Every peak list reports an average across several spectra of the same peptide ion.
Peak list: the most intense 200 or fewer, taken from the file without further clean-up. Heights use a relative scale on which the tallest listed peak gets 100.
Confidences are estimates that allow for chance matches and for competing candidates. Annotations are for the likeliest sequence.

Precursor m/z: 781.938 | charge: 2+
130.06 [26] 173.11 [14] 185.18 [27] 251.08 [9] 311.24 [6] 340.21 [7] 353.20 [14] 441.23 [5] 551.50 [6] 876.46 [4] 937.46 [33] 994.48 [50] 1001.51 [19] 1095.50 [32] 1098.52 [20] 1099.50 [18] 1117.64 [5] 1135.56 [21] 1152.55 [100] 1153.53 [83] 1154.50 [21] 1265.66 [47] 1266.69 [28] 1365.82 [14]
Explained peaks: 937.46 y(8), 994.48 y(9), 1095.50 y(10), 1152.55 y(11), 1265.66 y(12), 1135.56 y(11)-NH3, 551.50 b(6)-H2O, 1153.53 y(11) 13C, 1266.69 y(12) 13C
Best hit: VVVLGTGWGGTTFLR (90%)
Modifications: none
Chemical formula: C73H115N19O19
Matched intensity: 66%
Cleavages seen: 5 of 14
Residues whose order the peaks leave open: W8-R15

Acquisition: The analysed material came from Zea mays. Fragmentation used: HCD. Fragment m/z values are accurate only to about 0.5.